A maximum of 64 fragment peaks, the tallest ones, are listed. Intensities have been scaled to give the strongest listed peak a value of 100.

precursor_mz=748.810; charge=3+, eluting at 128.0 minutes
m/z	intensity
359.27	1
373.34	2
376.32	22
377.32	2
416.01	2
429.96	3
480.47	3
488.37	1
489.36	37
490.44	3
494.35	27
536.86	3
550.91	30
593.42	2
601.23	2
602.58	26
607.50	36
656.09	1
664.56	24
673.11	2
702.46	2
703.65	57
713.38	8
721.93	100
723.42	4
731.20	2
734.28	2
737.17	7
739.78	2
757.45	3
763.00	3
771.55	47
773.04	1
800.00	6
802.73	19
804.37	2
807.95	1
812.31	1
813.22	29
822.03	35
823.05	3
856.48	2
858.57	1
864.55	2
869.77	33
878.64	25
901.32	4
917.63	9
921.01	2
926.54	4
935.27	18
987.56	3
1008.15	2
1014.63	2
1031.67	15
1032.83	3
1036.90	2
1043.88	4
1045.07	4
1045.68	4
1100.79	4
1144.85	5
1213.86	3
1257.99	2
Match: (+229.16)-K(+229.16)GTIEILNDVTLIK(+229.16), high, 99%
Mods: a TMT 6/10/11-plex tag on the N-terminus, a TMT 6/10/11-plex tag on K1 and a TMT 6/10/11-plex tag on K14 | Intensity explained: 87% | Bonds covered: 10 of 13 | Taxon: Paratrimastix pyriformis | Stretches of unproven order: K1-I4
Fragment ions: 376.32 -> y1, 489.36 -> y2, 602.58 -> y3, 703.65 -> y4, 802.73 -> y5, 917.63 -> y6, 1031.67 -> y7, 1144.85 -> y8, 429.96 -> b4++, 987.56 -> b5, 494.35 -> b5++, 1100.79 -> b6, 550.91 -> b6++, 1213.86 -> b7, 607.50 -> b7++, 664.56 -> b8++, 721.93 -> b9++, 771.55 -> b10++, 822.03 -> b11++, 878.64 -> b12++, 935.27 -> b13++, 813.22 -> b11-H2O++, 869.77 -> b12-H2O++, 713.38 -> b9-H2O++ or b9-NH3++, 377.32 -> y1 13C, 490.44 -> y2 13C, 1032.83 -> y7 13C

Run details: Organism of origin: Paratrimastix pyriformis. Experimental condition: material: cells; tmt channels: differential centrifugation subcellular fractions (LOPIT). Cleavage enzyme: trypsin. The fragmentation method was CID, and the measurements were made on Orbitrap Fusion. Fragment tolerance: 0.5 m/z.